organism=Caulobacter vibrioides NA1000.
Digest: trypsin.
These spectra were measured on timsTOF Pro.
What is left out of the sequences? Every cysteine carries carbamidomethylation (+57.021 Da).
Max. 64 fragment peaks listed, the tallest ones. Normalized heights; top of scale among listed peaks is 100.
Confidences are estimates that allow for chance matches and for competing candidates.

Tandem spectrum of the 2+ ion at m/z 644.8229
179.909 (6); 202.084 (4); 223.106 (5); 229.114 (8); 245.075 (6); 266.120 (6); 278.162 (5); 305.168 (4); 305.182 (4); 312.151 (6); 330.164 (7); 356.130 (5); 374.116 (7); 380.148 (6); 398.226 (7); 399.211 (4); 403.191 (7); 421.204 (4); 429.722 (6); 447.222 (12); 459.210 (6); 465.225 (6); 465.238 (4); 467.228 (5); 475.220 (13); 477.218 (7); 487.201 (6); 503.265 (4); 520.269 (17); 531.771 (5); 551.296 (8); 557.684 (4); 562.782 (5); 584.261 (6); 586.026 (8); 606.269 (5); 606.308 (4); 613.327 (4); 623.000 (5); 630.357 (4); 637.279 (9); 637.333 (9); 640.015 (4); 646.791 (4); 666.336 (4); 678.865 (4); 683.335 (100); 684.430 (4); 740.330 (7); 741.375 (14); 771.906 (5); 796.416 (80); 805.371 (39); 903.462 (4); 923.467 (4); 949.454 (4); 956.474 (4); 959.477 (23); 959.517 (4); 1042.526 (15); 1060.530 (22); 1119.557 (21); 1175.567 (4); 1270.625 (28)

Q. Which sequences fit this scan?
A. LDTYIYSQTGK (prob. 0.99)

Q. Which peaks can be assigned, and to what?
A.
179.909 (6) [n/a]; 202.084 (4) [n/a]; 223.106 (5) [n/a]; 229.114 (8) [b2]; 245.075 (6) [n/a]; 266.120 (6) [n/a]; 278.162 (5) [n/a]; 305.168 (4) [n/a]; 305.182 (4) [y3]; 312.151 (6) [b3-H2O]; 330.164 (7) [b3]; 356.130 (5) [n/a]; 374.116 (7) [n/a]; 380.148 (6) [n/a]; 398.226 (7) [n/a]; 399.211 (4) [n/a]; 403.191 (7) [n/a]; 421.204 (4) [n/a]; 429.722 (6) [n/a]; 447.222 (12) [n/a]; 459.210 (6) [n/a]; 465.225 (6) [n/a]; 465.238 (4) [n/a]; 467.228 (5) [n/a]; 475.220 (13) [b4-H2O]; 477.218 (7) [n/a]; 487.201 (6) [n/a]; 503.265 (4) [n/a]; 520.269 (17) [y5]; 531.771 (5) [n/a]; 551.296 (8) [n/a]; 557.684 (4) [n/a]; 562.782 (5) [n/a]; 584.261 (6) [n/a]; 586.026 (8) [n/a]; 606.269 (5) [n/a]; 606.308 (4) [b5]; 613.327 (4) [n/a]; 623.000 (5) [n/a]; 630.357 (4) [n/a]; 637.279 (9) [n/a]; 637.333 (9) [n/a]; 640.015 (4) [n/a]; 646.791 (4) [n/a]; 666.336 (4) [n/a]; 678.865 (4) [n/a]; 683.335 (100) [y6]; 684.430 (4) [n/a]; 740.330 (7) [n/a]; 741.375 (14) [n/a]; 771.906 (5) [n/a]; 796.416 (80) [y7]; 805.371 (39) [n/a]; 903.462 (4) [n/a]; 923.467 (4) [n/a]; 949.454 (4) [n/a]; 956.474 (4) [n/a]; 959.477 (23) [y8]; 959.517 (4) [n/a]; 1042.526 (15) [y9-H2O]; 1060.530 (22) [y9]; 1119.557 (21) [n/a]; 1175.567 (4) [y10]; 1270.625 (28) [n/a]

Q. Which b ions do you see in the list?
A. b2, b3 and b5.

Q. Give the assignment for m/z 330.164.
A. The peak at m/z 330.164 is the ion b3, which here means the first 3 residues (LDT), charge 1+.

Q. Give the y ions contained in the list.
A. y3, y5, y6, y7, y8, y9 and y10.

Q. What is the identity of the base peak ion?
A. That's y6 at m/z 683.335, in other words the last 6 residues (YSQTGK), charge 1+.